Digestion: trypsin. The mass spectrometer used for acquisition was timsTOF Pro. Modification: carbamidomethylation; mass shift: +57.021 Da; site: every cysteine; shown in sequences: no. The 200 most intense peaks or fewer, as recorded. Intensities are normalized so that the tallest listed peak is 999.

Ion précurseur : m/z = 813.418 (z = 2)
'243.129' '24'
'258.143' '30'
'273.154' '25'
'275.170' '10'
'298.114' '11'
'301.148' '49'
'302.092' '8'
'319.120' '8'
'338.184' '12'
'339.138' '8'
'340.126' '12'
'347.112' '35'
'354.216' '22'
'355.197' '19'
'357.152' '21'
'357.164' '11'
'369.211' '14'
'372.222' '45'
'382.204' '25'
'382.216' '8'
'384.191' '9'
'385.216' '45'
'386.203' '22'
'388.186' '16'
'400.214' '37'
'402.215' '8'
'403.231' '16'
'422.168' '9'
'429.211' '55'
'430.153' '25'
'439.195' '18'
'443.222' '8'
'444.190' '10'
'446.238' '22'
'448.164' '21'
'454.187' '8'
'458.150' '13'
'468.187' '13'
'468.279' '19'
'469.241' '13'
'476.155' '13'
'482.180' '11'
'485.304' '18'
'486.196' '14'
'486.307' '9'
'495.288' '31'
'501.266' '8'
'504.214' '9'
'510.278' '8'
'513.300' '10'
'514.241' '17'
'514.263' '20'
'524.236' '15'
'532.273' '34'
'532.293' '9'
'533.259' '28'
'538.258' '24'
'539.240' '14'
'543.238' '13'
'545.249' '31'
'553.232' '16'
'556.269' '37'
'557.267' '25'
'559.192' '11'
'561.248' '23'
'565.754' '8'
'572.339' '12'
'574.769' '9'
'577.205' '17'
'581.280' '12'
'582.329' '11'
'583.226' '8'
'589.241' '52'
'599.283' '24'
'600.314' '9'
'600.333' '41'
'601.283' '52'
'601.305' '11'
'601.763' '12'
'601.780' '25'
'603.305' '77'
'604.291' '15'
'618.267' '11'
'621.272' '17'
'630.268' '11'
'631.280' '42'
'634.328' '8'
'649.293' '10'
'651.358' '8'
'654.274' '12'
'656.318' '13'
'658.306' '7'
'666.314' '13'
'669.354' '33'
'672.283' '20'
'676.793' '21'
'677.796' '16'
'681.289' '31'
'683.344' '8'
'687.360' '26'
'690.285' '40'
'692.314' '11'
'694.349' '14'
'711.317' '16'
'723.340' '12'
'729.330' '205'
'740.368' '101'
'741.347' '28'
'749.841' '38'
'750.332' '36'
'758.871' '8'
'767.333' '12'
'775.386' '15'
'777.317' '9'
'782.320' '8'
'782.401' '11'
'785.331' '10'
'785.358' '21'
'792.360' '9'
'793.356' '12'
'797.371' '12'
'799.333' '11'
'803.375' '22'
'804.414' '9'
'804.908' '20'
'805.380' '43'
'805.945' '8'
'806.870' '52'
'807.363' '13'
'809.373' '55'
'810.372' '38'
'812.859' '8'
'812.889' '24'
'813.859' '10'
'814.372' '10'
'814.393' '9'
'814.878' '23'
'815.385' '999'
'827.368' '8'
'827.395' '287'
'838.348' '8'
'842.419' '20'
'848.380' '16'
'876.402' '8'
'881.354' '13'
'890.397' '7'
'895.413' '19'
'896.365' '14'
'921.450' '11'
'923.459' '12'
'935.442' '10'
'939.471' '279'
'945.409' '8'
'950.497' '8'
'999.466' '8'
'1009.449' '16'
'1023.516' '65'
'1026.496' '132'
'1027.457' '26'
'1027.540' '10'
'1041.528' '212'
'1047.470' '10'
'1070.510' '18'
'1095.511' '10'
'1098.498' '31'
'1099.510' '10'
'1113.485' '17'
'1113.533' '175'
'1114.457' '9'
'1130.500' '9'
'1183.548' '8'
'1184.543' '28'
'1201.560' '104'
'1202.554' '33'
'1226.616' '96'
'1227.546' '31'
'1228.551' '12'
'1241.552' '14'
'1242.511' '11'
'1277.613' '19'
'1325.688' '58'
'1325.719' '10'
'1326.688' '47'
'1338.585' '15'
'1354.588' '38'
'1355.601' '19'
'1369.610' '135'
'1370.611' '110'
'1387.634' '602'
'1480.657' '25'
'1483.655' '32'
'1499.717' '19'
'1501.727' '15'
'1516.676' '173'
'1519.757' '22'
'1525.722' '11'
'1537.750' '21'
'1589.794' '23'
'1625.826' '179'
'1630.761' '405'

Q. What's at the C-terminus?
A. Lysine [K].

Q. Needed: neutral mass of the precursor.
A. Mass (neutral) 1624.821 Da, computed as (m/z − 1.00728) × 2.

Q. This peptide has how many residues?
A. Length: 16 residues.

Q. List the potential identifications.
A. GGSVVLSSPLPSCHTK
Match confidence: 0.99

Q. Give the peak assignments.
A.
  385.216 y(3)
  545.249 y(4)
  729.330 y(6)
  842.419 y(7)
  939.471 y(8)
  1026.496 y(9)
  1113.533 y(10)
  1226.616 y(11)
  1325.688 y(12)
  301.148 b(4)
  400.214 b(5)
  513.300 b(6)
  600.333 b(7)
  687.360 b(8)
  740.368 b(15)^2
  711.317 y(6)-H2O
  921.450 y(8)-H2O
  1095.511 y(10)-H2O
  382.204 b(5)-H2O
  495.288 b(6)-H2O
  582.329 b(7)-H2O
  669.354 b(8)-H2O
  273.154 a(4)
  372.222 a(5)
  485.304 a(6)
  572.339 a(7)
  804.414 precursor-H2O^2
  804.908 precursor-NH3^2
  1625.826 precursor
  482.180 internal PSCH
  583.226 internal PSCHT
  692.314 internal PLPSCH
  486.307 a(6) isotope
  1326.688 y(12) isotope
Further peaks fit a co-eluting peptide: EESAVIHGEMVGDVR [z=2] - y(4) 446.238, y(7) 805.380, y(9) 999.466, b(13) 1354.588